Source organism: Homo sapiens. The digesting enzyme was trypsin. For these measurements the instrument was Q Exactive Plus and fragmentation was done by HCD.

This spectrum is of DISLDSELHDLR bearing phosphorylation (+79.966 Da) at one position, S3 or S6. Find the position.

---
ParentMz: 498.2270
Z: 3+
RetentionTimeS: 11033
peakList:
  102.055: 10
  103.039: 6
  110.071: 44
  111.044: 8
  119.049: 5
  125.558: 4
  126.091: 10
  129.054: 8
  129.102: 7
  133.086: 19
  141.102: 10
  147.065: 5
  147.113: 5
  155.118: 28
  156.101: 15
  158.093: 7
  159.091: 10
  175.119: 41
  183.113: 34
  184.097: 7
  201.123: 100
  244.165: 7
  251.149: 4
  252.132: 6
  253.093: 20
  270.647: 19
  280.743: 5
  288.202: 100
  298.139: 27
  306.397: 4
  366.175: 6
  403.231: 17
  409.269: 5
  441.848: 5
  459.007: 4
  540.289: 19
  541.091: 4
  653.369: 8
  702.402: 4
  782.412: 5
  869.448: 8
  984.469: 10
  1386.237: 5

S3 accounts for y7 at 869.448 and y8 at 984.469, which S6 cannot do. S3 is the modified position, so the peptide reads DIS[Phospho]LDSELHDLR.

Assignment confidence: 0.99
What each peak is: y1 = 175.119, y2 = 288.202, y3 = 403.231, y4 = 540.289, y4(2+) = 270.647, y5 = 653.369, y6 = 782.412, y7 = 869.448, y8 = 984.469, y1-17 = 158.093, b3-98 = 298.139, a2 = 201.123, int LH = 251.149, int HD = 253.093, int LHD = 366.175, E immonium = 102.055, H immonium = 110.071